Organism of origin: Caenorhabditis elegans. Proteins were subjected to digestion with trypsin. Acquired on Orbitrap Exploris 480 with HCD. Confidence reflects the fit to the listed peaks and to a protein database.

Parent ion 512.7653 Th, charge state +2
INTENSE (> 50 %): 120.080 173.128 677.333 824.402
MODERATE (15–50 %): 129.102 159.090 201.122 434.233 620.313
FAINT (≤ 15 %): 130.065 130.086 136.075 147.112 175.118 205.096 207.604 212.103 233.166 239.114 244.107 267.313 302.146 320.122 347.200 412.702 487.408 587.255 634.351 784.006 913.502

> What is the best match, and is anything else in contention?
SLFGWSATR
Conf.: 0.99

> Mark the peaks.
175.118  y1
347.200  y3
434.233  y4
620.313  y5
677.333  y6
824.402  y7
412.702  y7++
201.122  b2
302.146  y5-NH3++
173.128  a2
205.096  internal FG
244.107  internal GW
120.080  immonium F
159.090  immonium W